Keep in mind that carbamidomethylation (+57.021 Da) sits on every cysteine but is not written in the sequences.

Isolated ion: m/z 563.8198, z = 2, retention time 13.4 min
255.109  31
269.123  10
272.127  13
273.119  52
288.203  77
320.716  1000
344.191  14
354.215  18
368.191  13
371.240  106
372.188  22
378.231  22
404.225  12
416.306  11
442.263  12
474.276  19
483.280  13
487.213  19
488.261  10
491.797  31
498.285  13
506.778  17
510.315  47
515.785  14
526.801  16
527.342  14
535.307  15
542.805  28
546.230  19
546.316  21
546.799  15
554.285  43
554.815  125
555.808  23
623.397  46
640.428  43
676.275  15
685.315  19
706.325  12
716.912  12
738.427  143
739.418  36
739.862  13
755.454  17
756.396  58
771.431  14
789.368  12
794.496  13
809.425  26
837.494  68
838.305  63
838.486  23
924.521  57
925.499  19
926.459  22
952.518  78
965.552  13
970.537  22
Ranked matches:
1. GSQVDIRPVR	99%
PTMs: none
Formula: C47H83N17O15
Calculated monoisotopic mass: 1125.6255 Da
Error: -0.4 ppm
Explained intensity: 75%
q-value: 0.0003
Organism: Myxococcus xanthus
Interpreted peaks: 255.109 [b3-H2O], 273.119 [b3], 320.716 [y5++], 344.191 [a4], 354.215 [y3-NH3], 371.240 [y3], 372.188 [b4], 378.231 [y6++], 483.280 [y8-NH3++], 487.213 [b5], 491.797 [y8++], 510.315 [y4-NH3], 526.801 [y9-NH3++], 527.342 [y4], 535.307 [y9++], 554.815 [parent-H2O++], 623.397 [y5-NH3], 640.428 [y5], 738.427 [y6-NH3], 755.454 [y6], 756.396 [b7], 837.494 [y7-NH3], 924.521 [a9], 952.518 [b9], 965.552 [y8-NH3]

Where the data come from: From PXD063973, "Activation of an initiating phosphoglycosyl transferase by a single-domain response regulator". The sample was sourced from Myxococcus xanthus DK 1622. Recorded for this sample: strain: DK1622 background; material: cells. Enzymatic digestion was performed using trypsin. Instrument: Orbitrap Exploris 480, HCD.